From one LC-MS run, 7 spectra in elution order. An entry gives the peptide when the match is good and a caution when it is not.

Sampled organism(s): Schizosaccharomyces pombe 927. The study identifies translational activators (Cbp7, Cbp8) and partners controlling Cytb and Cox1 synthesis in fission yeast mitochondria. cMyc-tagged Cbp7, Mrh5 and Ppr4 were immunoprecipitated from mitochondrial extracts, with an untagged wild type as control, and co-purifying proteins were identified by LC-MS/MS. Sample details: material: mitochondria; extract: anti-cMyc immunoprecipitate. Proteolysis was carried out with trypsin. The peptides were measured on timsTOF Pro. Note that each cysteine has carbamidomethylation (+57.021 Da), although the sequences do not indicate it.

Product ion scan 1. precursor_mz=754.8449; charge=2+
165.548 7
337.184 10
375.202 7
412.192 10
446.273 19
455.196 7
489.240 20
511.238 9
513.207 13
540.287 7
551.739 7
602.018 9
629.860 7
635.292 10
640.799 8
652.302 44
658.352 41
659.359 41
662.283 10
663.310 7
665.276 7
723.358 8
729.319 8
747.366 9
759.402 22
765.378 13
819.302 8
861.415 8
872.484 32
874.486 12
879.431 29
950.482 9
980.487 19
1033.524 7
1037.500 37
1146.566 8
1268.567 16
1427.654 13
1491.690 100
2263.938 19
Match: TNM(ox)NCLTPDASLR
Probability correct: 0.90
Fragment annotation: y4 = 446.273, y6 = 658.352, y7 = 759.402, y8 = 872.484, y10 = 1146.566

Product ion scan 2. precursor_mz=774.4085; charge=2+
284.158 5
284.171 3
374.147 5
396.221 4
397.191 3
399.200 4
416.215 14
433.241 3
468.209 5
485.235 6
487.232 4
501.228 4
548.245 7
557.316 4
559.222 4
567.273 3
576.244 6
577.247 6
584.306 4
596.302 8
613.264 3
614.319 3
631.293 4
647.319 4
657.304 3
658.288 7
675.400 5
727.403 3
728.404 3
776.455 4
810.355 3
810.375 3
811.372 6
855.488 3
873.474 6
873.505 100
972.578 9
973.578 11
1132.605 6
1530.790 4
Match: STINCVPTTNSLLK
Probability correct: 0.90
Fragment annotation: b3-H2O = 284.158, b4 = 416.215, int(INCV) = 487.232, int(PTTNS) = 501.228, b5-NH3 = 559.222, b5 = 576.244, int(PTTNSL) = 614.319, b6-H2O = 657.304, b6-NH3 = 658.288, y6 = 675.400, y7 = 776.455, y8-H2O = 855.488, y8 = 873.505, y9 = 972.578, y10 = 1132.605

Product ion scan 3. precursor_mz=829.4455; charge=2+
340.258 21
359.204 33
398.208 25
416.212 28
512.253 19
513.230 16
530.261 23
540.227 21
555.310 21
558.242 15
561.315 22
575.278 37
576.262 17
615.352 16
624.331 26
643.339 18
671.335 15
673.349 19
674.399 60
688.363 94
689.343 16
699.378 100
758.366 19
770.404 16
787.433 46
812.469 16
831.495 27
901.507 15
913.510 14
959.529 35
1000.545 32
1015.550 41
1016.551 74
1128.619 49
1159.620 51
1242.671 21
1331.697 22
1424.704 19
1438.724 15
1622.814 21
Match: SLNTNIDLVLNNAEK
Probability correct: 0.99
Fragment annotation: b4-H2O = 398.208, b4 = 416.212, b5-H2O = 512.253, b5-NH3 = 513.230, b5 = 530.261, y5-NH3 = 558.242, y5 = 575.278, b6 = 643.339, y6-NH3 = 671.335, y6 = 688.363, b7 = 758.366, y7-NH3 = 770.404, y7 = 787.433, y9 = 1015.550, y10 = 1128.619, y11 = 1242.671

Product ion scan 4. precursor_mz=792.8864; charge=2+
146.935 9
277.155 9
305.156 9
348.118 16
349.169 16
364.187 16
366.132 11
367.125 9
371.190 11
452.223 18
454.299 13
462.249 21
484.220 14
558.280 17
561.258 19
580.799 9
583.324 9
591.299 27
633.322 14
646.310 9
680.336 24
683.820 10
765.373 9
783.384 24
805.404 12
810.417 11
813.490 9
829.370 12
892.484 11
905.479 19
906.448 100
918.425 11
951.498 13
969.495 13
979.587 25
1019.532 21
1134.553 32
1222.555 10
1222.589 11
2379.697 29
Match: SIYSDLTDVELSDK
Probability correct: 0.99
Fragment annotation: int(YSD-H2O) = 348.118, y3 = 349.169, b3 = 364.187, int(YSD) = 366.132, y4 = 462.249, y5 = 591.299, y12-H2O^2 = 683.820, y7 = 805.404, y8 = 906.448, y9 = 1019.532, y10 = 1134.553

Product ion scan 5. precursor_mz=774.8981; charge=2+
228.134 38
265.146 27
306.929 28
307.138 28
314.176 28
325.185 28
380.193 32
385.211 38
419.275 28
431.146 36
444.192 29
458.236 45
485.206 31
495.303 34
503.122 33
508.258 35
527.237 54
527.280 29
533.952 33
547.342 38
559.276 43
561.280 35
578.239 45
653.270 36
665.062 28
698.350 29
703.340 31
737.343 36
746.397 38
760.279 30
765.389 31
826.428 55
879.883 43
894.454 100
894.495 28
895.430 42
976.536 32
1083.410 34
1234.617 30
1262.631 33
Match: EAINVQEAFETVAK
Probability correct: 0.60
Alternatives: none of these, 0.40
Fragment annotation: b3 = 314.176, b5 = 527.280, y8 = 894.454

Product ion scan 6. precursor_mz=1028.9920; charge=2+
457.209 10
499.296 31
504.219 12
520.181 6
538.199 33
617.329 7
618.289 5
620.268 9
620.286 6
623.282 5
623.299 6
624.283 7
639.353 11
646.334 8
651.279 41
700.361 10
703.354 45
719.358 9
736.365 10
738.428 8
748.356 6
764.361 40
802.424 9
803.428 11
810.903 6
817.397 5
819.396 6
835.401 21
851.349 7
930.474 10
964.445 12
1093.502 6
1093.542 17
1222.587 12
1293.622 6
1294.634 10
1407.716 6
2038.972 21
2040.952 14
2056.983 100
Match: FM(ox)QDLIAEYQVGM(ox)GPLGR
Probability correct: 0.99
Fragment annotation: y5 = 499.296, b4-H2O = 520.181, b4 = 538.199, a5 = 623.282, y7-CH4SO = 639.353, y6 = 646.334, b5 = 651.279, b6-CH4SO = 700.361, y7 = 703.354, a6 = 736.365, y8-CH4SO = 738.428, b6 = 764.361, y8 = 802.424, b7-H2O = 817.397, b7 = 835.401, y9 = 930.474, b8 = 964.445, y10 = 1093.542, y11 = 1222.587, y12 = 1293.622, precursor = 2056.983

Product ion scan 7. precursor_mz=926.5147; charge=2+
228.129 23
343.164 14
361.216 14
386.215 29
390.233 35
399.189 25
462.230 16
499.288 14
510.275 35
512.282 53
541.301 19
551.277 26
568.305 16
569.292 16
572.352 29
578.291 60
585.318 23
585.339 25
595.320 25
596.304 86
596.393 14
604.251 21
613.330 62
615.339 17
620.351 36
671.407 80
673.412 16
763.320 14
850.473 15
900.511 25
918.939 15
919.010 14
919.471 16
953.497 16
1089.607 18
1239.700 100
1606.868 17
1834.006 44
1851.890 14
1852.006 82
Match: NLGNLTPLEQTPLASVGK
Probability correct: 0.90
Fragment annotation: y4 = 390.233, b5 = 512.282, int(PLEQT) = 569.292, a6 = 585.339, b6-H2O = 595.320, b6-NH3 = 596.304, b6 = 613.330, y12^2 = 620.351, y7 = 671.407, y9 = 900.511, y12 = 1239.700, y16-H2O = 1606.868, precursor = 1852.006
Likely co-fragmented peptide: IDNFSDAPTTAFGQVLR, charge 2, m/z 926.47; its peaks: b3 = 343.164, y5 = 572.352, b7 = 763.320, y10 = 1089.607